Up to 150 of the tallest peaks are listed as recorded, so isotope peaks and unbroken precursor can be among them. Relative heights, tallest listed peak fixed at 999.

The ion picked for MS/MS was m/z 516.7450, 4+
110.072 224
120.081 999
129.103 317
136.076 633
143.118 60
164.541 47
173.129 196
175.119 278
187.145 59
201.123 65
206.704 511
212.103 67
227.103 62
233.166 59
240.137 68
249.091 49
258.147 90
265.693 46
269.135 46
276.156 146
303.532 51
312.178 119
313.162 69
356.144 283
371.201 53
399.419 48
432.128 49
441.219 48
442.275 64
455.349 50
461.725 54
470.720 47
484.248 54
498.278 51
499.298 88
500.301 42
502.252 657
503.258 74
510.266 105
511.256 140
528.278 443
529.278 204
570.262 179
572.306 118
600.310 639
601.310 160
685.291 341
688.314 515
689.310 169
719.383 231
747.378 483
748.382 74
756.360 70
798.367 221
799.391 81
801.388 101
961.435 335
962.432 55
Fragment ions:
175.12 y1
312.18 y2
441.22 y3
570.26 y4
685.29 y5
798.37 y6
961.44 y7
528.28 b5
756.36 b7
510.27 b5-H2O
511.26 b5-NH3
110.07 immonium H
136.08 immonium Y
529.28 b5 13C
962.43 y7 13C
Putative peptide: KNPSTPMM(ox)TVYLDEEHR
Chance of being right: 70%
Other candidates: KNPSTPM(ox)MTVYLDEEHR, 25%
From protein: DNA-directed RNA polymerase subunit Rpo1C (rpo1C, Q8U0M5); Taxon: Pyrococcus furiosus
Another precursor seems to contribute: RVDGTAFIGEPEEK (3+, m/z 516.59): y2 276.16, b3 371.20, y4 502.25, b6 600.31, y6 688.31, b7 747.38

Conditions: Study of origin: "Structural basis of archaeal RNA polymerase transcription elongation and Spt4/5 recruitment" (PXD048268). This sample is of Pyrococcus furiosus origin. Experimental condition: material: His-tag affinity eluate from cell lysate; genotype: His-tagged rpoD (RNA polymerase subunit D); treatment: pulldown bait: His-tagged RNA polymerase; time: 12 hours growth; medium: half-strength SME with yeast extract, peptone, pyruvate; setting: 95 °C, anaerobic. The protease here was trypsin. MS used: Q Exactive HF.